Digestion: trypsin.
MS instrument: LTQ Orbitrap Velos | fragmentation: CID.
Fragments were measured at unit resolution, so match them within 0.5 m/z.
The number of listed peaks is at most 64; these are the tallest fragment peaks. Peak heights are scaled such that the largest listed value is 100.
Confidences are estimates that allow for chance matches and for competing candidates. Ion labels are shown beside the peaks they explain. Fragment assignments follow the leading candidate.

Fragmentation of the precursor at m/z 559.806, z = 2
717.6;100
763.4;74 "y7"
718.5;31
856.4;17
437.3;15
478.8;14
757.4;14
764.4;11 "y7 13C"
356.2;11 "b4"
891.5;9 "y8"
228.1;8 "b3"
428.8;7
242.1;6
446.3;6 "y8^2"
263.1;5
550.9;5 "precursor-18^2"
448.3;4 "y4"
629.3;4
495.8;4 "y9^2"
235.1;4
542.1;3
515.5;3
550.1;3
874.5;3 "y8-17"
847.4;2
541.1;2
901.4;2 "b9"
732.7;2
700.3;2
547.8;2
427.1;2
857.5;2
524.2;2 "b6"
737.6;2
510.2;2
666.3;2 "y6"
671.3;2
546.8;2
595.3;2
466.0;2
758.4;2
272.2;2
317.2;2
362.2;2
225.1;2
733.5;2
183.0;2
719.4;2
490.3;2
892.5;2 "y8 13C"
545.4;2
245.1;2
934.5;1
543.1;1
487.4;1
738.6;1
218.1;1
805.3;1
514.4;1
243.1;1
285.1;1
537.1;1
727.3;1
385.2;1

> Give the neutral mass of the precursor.
Neutral mass = 2 × (m/z − 1.00728) = 1117.597 Da.

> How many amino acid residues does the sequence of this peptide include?
The peptide is 11 residues long.

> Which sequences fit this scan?
AGVQPAFMVAK
Probability correct: 99%
Lower-ranked matches: none

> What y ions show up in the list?
y4, y6, y7, y8 and y9.